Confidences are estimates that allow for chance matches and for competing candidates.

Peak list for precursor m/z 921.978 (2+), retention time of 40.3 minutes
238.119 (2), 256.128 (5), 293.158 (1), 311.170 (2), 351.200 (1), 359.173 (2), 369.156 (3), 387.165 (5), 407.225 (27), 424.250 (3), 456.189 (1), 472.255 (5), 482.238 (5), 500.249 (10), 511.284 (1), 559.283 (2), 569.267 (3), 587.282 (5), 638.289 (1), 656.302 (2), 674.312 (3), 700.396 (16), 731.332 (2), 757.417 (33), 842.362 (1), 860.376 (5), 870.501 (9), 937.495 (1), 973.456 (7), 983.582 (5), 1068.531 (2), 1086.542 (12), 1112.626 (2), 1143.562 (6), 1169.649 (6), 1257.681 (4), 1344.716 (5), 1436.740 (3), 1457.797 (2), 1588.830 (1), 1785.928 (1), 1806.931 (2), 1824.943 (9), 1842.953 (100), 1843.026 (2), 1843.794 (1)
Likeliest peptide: GPTMLSSGQ(+0.98)LIGPPVPYK - 99%
Chemical formula: C84H135N19O25S | Share of listed intensity explained: 88% | Cleavages seen: 12 of 17 | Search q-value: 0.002 | Residues whose order the peaks leave open: P2-T3, P13-V15, P16-K18
Assigned peaks: 238.12 b3-H2O | 256.13 b3 | 351.20 internal-GPPV | 359.17 a4 | 369.16 b4-H2O | 387.17 b4 | 407.23 y3 | 472.26 a5 | 482.24 b5-H2O | 500.25 b5 | 559.28 a6 | 569.27 b6-H2O | 587.28 b6 | 656.30 b7-H2O | 674.31 b7 | 700.40 y6 | 731.33 b8 | 757.42 y7 | 842.36 b9-H2O | 860.38 b9 | 870.50 y8 | 973.46 b10 | 983.58 y9 | 1068.53 b11-H2O | 1086.54 b11 | 1112.63 y10 | 1143.56 b12 | 1169.65 y11 | 1436.74 b15 | 1785.93 y17 | 1842.95 precursor

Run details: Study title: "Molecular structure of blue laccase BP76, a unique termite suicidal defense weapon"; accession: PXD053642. organism=Neocapritermes taracua. Purified BP76 reduced with TCEP, alkylated with chloroacetamide, digested with LysC then trypsin; nanoLC on C18 (5–35% ACN, 35 min) coupled to timsTOF SCP, positive-mode DDA PASEF. Sample details: material: purified blue laccase BP76 protein; extract: LysC and trypsin digest. Protein digestion was performed with trypsin. Instrument for these spectra: timsTOF SCP.